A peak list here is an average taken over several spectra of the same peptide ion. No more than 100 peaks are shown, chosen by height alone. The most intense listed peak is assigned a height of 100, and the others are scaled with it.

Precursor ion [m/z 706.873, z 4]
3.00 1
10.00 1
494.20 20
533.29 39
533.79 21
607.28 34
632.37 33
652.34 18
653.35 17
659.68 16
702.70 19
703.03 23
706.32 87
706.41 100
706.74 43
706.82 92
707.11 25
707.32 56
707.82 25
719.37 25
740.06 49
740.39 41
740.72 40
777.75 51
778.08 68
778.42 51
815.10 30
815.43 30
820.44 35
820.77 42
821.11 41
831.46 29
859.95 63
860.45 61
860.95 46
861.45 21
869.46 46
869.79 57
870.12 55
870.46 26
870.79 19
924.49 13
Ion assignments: 632.37 y5; 831.46 y7 +AQ; 533.29 y9^2 +PH; 719.37 y12^2 +KDE; 859.95 y15^2 +PAI; 740.06 y19^3; 777.75 y20^3 +L; 820.44 y21^3 +Q; 869.46 y22^3 +F; 652.34 y22^4; 494.20 b4; 607.28 b5 +L; 533.79 y9^2 isotope; 740.39 y19^3 isotope; 740.72 y19^3 2nd isotope; 778.08 y20^3 isotope; 778.42 y20^3 2nd isotope; 820.77 y21^3 isotope; 821.11 y21^3 2nd isotope; 860.45 y15^2 isotope; 860.95 y15^2 2nd isotope; 861.45 y15^2 3rd isotope; 869.79 y22^3 isotope; 870.12 y22^3 2nd isotope; 870.46 y22^3 3rd isotope
Rank 1: SMFQLLEEKPAIKDEPHAQPLQFK, fairly high
PTMs: none
Formula: C129H202N32O37S
Share of listed intensity explained: 63%
Bond coverage: 9 of 23

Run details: Organism(s): Zea mays. Method used for fragmentation: CID.